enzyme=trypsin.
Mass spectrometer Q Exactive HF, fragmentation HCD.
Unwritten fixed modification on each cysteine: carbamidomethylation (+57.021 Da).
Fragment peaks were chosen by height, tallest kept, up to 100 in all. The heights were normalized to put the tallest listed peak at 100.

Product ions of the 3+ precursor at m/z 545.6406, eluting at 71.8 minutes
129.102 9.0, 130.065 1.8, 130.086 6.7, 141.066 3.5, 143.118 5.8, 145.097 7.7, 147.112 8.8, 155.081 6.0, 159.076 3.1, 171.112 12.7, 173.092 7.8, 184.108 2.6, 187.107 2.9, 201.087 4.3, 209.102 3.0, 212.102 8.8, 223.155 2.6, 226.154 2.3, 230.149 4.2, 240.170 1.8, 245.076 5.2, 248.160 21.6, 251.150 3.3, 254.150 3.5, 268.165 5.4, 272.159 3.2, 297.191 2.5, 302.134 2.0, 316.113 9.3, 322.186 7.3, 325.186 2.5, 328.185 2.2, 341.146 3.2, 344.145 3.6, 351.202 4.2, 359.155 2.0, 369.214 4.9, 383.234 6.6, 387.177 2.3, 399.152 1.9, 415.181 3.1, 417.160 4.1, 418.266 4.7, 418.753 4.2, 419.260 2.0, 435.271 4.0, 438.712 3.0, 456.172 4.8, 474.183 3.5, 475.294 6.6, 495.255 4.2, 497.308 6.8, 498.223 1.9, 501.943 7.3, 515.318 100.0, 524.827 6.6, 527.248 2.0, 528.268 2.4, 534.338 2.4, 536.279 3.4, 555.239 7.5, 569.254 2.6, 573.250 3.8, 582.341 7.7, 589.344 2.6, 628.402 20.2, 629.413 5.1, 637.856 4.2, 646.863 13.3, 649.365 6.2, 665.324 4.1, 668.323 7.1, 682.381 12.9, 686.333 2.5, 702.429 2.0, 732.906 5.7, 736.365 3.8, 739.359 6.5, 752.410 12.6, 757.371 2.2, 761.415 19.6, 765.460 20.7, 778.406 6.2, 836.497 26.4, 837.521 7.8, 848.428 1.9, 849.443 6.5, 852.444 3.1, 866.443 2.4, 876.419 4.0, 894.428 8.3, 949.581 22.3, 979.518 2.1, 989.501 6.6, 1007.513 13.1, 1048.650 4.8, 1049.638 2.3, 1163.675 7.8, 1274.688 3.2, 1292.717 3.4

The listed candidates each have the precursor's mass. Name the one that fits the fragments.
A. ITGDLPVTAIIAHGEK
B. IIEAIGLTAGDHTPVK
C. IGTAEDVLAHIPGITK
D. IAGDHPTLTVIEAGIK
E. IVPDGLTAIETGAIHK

Answer: C
Ion matches (b and y): 4 for A, 2 for B, 24 for C, 2 for D and 2 for E.

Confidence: 0.99
Assignments:
* 515.318 = y5
* 836.497 = y8
* 949.581 = y9
* 248.160 = y2
* 765.460 = y7
* 628.402 = y6
* 761.415 = y15 2+
* 646.863 = y12 2+
* 1007.513 = b10
* 682.381 = y13 2+
* 171.112 = b2
* 752.410 = y15-H2O 2+
* 316.113 = int AED
* 129.102 = y1-H2O
* 147.112 = y1
* 173.092 = int TA
* 1163.675 = y11
* 145.097 = int TA-CO
* 582.341 = y11 2+
* 322.186 = int LAH
* 668.323 = b7-H2O
* 497.308 = y5-H2O
* 130.086 = y1-NH3
* 383.234 = y7 2+
* 475.294 = y9 2+
* 989.501 = b10-H2O
* 524.827 = y10 2+
* 155.081 = int PG
* 143.118 = a2
* 732.906 = y14 2+
* 268.165 = int IPG
* 245.076 = int ED
* 369.214 = int PGIT
* 1048.650 = y10
* 418.266 = y4
* 201.087 = int AE
* 230.149 = y2-H2O
* 418.753 = y8 2+
* 637.856 = y12-H2O 2+
* 495.255 = b10-H2O 2+
* 417.160 = int TAED
* 435.271 = int LAHI
* 344.145 = int EDV
* 141.066 = int GT-H2O
* 254.150 = b3-H2O
* 1292.717 = y12
* 251.150 = int HI
* 272.159 = b3
* 415.181 = int AEDV
* 159.076 = int GT
* 852.444 = b9-H2O
* 209.102 = int AH
* 223.155 = int HI-CO
* 569.254 = b6-H2O
* 325.186 = b4-H2O
* 686.333 = b7
* 328.185 = int DVL
* 979.518 = a10
* 302.134 = int TAE
* 359.155 = int GTAE